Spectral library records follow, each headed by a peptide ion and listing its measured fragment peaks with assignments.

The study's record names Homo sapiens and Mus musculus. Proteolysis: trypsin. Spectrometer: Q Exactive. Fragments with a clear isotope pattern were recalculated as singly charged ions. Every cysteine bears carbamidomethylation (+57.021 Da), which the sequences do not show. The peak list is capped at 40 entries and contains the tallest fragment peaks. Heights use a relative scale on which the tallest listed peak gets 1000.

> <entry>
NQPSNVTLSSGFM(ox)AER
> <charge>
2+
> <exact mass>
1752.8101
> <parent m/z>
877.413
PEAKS
127.087 -- 55
129.102 -- 76
132.077 -- 550
143.660 -- 50
157.097 -- 70 <PS-CO internal>
167.082 -- 57 <PS-H2O internal>
175.119 -- 148 <y1>
184.071 -- 101
185.092 -- 51 <PS internal>
209.056 -- 180
215.113 -- 69 <a2>
225.097 -- 49 <b2-H2O>
226.082 -- 351 <b2-NH3>
239.926 -- 68
243.109 -- 458 <b2>
268.129 -- 88
281.124 -- 124 <PSN-H2O internal>
299.135 -- 250 <PSN internal>
370.209 -- 244
398.204 -- 295 <PSNV internal>
464.211 -- 66
479.190 -- 62
481.239 -- 90
499.252 -- 67 <PSNVT internal>
572.848 -- 48
726.323 -- 76 <y6>
813.356 -- 178 <y7>
836.385 -- 309 <y8-CH4SO>
900.385 -- 558 <y8>
949.474 -- 224 <y9-CH4SO>
1013.469 -- 316 <y9>
1050.520 -- 632 <y10-CH4SO>
1114.518 -- 911 <y10>
1149.590 -- 84 <y11-CH4SO>
1213.585 -- 99 <y11>
1263.629 -- 87 <y12-CH4SO>
1327.636 -- 87 <y12>
1447.714 -- 1000 <y14-CH4SO>
1493.694 -- 65 <y14-H2O>
1511.714 -- 779 <y14>
//
Estimated probability: 99%

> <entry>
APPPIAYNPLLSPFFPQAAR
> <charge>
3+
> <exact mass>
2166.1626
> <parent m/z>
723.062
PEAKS
149.096 -- 73
153.091 -- 70
155.107 -- 49
165.091 -- 111
167.107 -- 58
169.086 -- 71
169.097 -- 97 <b2>
171.149 -- 72
175.119 -- 83 <y1>
177.112 -- 148
179.107 -- 72
183.102 -- 76
183.149 -- 84
189.149 -- 55
191.107 -- 58
217.133 -- 137 <PF-CO internal>
227.128 -- 111
245.128 -- 139 <PF internal>
266.152 -- 50 <b3>
296.259 -- 61
317.191 -- 54 <y3>
405.250 -- 108 <PPPI internal>
415.233 -- 112
471.190 -- 238
476.286 -- 85 <b5>
542.305 -- 602 <y5>
547.324 -- 97 <b6>
656.339 -- 115 <PPIAYN internal>
689.372 -- 328 <y6>
710.387 -- 123 <b7>
753.394 -- 75
807.405 -- 88 <b8-NH3>
824.430 -- 895 <b8>
836.440 -- 214 <y7>
933.494 -- 1000 <y8>
1017.570 -- 51
1020.526 -- 578 <y9>
1034.568 -- 212 <b10>
1115.606 -- 72 <y10-H2O>
1133.610 -- 411 <y10>
//
Estimated probability: 99%

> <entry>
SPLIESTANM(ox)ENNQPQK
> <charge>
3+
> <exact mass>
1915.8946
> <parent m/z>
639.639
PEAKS
136.076 -- 111
147.113 -- 234 <y1>
157.097 -- 236 <a2>
166.061 -- 124
175.119 -- 270
185.092 -- 318 <b2>
187.071 -- 95
199.181 -- 136
201.123 -- 148
211.144 -- 111 <PL internal>
226.119 -- 309 <QP internal>
240.098 -- 92
243.134 -- 97 <IE internal>
244.093 -- 175 <EN internal>
251.150 -- 246
258.145 -- 133 <y2-NH3>
280.165 -- 106 <b3-H2O>
298.177 -- 586 <b3>
337.187 -- 120
372.224 -- 1000 <y3>
383.265 -- 126 <a4>
411.260 -- 262 <b4>
453.271 -- 140 <PLIE internal>
482.271 -- 102 <y4-H2O>
520.246 -- 225
540.303 -- 205 <b5>
614.326 -- 102 <y5>
615.342 -- 126
660.351 -- 144
692.361 -- 97
710.376 -- 93 <b7-H2O>
728.368 -- 346
804.396 -- 155
823.398 -- 141
827.427 -- 90
841.456 -- 105
857.411 -- 291 <y7>
922.461 -- 93
938.506 -- 610
1029.522 -- 274
//
Estimated probability: 99%

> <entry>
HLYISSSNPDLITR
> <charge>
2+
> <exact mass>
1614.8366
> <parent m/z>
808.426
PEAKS
120.081 -- 172
129.102 -- 264
130.086 -- 51
136.076 -- 232 <imm. Y>
138.066 -- 60
147.113 -- 71
167.081 -- 56
175.119 -- 145 <y1>
178.134 -- 68
185.092 -- 73
187.071 -- 53
213.159 -- 62
219.149 -- 56
223.155 -- 538 <a2>
240.134 -- 85
249.159 -- 51
251.150 -- 773 <b2>
280.166 -- 65
298.176 -- 96
389.181 -- 174
396.203 -- 393 <b3-H2O>
411.259 -- 126
414.213 -- 182 <b3>
429.271 -- 63
502.335 -- 215 <y4>
530.260 -- 84
557.330 -- 205
714.413 -- 54 <y6>
780.389 -- 54
826.391 -- 191
948.531 -- 112
949.533 -- 132
1002.516 -- 93 <y9>
1012.529 -- 225
1089.553 -- 500 <y10>
1114.538 -- 126
1198.446 -- 88
1202.636 -- 384 <y11>
1365.700 -- 1000 <y12>
1478.783 -- 195 <y13>
//
Estimated probability: 99%